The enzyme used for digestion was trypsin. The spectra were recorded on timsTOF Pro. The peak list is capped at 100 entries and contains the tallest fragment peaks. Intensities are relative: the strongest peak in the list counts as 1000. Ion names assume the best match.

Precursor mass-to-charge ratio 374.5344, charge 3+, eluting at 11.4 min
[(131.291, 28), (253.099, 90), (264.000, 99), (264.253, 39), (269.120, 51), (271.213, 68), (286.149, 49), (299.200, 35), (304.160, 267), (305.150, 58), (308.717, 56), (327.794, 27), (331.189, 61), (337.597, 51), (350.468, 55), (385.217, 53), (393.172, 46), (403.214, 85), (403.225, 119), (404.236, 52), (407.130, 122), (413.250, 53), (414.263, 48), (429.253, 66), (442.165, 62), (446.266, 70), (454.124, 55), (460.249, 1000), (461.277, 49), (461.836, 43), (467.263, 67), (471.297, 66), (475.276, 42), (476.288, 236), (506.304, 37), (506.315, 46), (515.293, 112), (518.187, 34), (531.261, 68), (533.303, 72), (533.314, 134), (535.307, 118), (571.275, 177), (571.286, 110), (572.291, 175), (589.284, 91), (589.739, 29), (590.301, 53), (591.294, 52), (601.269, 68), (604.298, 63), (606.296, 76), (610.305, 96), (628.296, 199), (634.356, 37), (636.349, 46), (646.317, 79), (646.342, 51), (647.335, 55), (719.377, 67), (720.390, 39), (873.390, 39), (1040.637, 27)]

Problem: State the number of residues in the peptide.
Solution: Peptide length = 10 residues.

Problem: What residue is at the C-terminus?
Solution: Arginine (R).

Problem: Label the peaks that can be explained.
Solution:
  286.149 y2-H2O
  304.160 y2
  385.217 y3-H2O
  403.225 y3
  460.249 y4
  476.288 b4
  515.293 b5-H2O
  533.303 b5
  571.286 y5-H2O
  589.284 y5
  628.296 y6-H2O
  646.317 y6
  719.377 b7

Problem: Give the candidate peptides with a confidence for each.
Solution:
* KISFGEGVER	99%

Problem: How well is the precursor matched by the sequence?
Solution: Compared with the calculated m/z (374.5365), the error amounts to -5.6 ppm.